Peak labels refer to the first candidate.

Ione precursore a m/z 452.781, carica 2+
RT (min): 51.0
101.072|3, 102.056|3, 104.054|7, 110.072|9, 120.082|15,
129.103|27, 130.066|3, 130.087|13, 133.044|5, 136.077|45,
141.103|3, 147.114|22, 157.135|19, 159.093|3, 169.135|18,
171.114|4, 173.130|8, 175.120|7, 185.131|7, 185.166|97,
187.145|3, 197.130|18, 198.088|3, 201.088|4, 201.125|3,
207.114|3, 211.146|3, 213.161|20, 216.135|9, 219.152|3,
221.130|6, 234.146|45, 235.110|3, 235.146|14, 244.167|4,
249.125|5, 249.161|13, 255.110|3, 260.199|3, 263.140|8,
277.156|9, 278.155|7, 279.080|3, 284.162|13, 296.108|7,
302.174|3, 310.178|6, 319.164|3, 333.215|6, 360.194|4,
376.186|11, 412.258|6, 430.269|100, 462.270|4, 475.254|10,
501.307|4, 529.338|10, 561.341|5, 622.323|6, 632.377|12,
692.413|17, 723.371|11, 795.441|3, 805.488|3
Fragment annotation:
* 129.103 = y1-H2O+
* 130.087 = y1-NH3+
* 136.077 = immonium Y
* 147.114 = y1+
* 169.135 = int. VP-CO
* 185.166 = a2+
* 197.130 = int. VP
* 213.161 = b2+
* 216.135 = y2-H2O+
* 234.146 = y2+
* 235.146 = int. YV-CO
* 249.161 = int. IY-CO
* 263.140 = int. YV
* 277.156 = int. IY
* 284.162 = int. PVS
* 333.215 = y3+
* 360.194 = int. YVP
* 412.258 = y4-H2O+
* 430.269 = y4+
* 529.338 = y5+
* 805.488 = y7+
Peptide call: VIYVPVSK (confident, 99%)
Chemical formula: C44H73N9O11
Monoisotopic mass: 903.5430 Da
Cleavages seen: 7 of 7
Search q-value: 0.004
Source protein: Hsp70 family chaperone (LHS1, A0A1D8PGU0)
Taxon: Candida albicans
Observed mass: 903.547 Da

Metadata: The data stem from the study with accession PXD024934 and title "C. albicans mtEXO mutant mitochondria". Taxon: Candida albicans. Recorded for this sample: material: isolated mitochondria; extract: FASP trypsin digest. Digestion of the proteins employed trypsin. Instrument and fragmentation method: LTQ Orbitrap Elite, HCD.